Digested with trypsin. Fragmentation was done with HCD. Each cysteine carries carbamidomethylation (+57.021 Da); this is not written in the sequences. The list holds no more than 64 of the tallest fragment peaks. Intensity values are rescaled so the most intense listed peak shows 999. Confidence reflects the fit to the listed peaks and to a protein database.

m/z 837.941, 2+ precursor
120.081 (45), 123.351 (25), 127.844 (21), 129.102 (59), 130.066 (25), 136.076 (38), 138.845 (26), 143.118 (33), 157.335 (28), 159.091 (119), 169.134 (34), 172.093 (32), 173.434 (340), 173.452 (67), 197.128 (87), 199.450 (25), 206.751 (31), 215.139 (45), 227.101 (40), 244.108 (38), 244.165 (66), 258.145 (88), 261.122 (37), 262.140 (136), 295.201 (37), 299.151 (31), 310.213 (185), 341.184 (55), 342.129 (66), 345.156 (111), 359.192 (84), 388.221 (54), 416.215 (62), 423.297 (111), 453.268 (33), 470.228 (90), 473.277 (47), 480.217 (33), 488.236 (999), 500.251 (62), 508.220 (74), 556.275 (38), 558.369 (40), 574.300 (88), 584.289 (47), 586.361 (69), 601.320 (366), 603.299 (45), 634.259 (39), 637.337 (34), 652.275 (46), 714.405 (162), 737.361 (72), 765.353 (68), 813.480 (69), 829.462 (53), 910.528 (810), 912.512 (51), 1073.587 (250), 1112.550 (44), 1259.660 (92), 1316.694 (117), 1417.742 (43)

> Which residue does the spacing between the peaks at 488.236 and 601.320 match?
Gap 113.084: leucine or isoleucine (L/I), residue mass 113.084.

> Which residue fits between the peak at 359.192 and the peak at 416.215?
The spacing comes out at 57.023. That corresponds to glycine (G), residue mass 57.021.

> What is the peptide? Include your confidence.
1) SGITGWYPVILPEDK (very high)

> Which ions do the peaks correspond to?
129.10 y1-H2O+; 136.08 imm. Y; 159.09 imm. W; 169.13 int(PV-CO); 197.13 int(PV); 215.14 int(IT); 227.10 int(PE); 244.11 int(GW); 258.15 b3+; 261.12 int(YP); 262.14 y2+; 310.21 int(PVI); 341.18 b4-H2O+; 342.13 int(PED); 345.16 int(TGW); 359.19 b4+; 388.22 a5+; 416.22 b5+; 423.30 int(PVIL); 470.23 y4-H2O+; 473.28 int(YPVI); 488.24 y4+; 508.22 int(TGWY); 584.29 b6-H2O+; 601.32 y5+; 714.41 y6+; 737.36 a7+; 765.35 b7+; 813.48 y7+; 910.53 y8+; 1073.59 y9+; 1259.66 y10+; 1316.69 y11+; 1417.74 y12+

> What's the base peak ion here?
That peak, m/z 488.236, is y4+: the last 4 residues (PEDK), charge 1+.

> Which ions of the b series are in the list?
b3, b4, b5 and b7.